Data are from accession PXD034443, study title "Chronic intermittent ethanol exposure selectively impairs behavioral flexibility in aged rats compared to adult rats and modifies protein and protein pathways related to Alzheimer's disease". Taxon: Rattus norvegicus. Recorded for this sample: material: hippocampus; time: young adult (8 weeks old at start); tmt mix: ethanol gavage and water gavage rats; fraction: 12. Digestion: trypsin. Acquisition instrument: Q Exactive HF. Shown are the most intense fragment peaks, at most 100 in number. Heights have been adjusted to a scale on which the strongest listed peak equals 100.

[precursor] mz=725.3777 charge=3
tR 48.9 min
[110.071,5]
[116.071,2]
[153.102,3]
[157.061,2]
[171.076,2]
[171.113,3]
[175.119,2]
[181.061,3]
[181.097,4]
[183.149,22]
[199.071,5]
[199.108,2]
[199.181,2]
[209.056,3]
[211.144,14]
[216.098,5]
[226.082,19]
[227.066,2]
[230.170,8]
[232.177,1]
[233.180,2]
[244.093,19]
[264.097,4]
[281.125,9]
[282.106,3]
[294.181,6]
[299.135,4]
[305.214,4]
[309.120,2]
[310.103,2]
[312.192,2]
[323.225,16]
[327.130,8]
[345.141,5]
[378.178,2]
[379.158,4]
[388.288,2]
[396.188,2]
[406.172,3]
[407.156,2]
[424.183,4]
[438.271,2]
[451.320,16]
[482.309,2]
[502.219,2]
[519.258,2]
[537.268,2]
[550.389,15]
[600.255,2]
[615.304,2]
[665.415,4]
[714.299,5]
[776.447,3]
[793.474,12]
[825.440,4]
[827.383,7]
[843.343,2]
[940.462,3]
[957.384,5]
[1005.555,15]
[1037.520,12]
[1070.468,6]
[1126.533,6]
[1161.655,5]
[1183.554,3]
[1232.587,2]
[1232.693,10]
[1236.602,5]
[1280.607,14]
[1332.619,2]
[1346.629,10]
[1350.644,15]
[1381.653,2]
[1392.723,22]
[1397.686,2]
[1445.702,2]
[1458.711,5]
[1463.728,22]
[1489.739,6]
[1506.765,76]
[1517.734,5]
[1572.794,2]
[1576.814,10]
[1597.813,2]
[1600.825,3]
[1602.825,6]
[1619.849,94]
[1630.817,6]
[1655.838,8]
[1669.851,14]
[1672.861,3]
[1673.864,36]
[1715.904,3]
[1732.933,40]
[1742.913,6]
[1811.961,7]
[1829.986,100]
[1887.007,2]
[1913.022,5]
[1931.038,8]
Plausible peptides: {"ENTPLLNC(cam)ARPDQDVK(tmtpro)": "very strong"}
Chemical formula: C85[13C]7H153N25[15N]2O31S
Cleavages seen: 13 of 15
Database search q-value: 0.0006
Taxon: Rattus norvegicus
Precursor neutral mass: 2173.111 Da
Identified fragments:
1829.986 y_13
1619.849 y_11
1506.765 y_10
1732.933 y_12
183.149 internal PL-CO
1392.723 y_9
226.082 b_2-H2O
244.093 b_2
451.320 y_1
1005.555 y_6
550.389 y_2
211.144 internal PL
793.474 y_4
1232.693 y_8
327.130 b_3-H2O
1931.038 y_14
1811.961 y_13-H2O
1489.739 y_10-NH3
294.181 internal TPL-H2O
1602.825 y_11-NH3
1161.655 y_7
1913.022 y_14-H2O
216.098 a_2
345.141 b_3
181.097 internal TP-H2O
305.214 whole tag
665.415 y_3
424.183 b_4-H2O
776.447 y_4-NH3
171.113 internal TP-CO
1715.904 y_12-NH3
227.066 b_2-NH3
1381.653 b_12
199.108 internal TP
537.268 b_5-H2O
312.192 internal TPL
438.271 internal PLLN
502.219 internal NC(cam)AR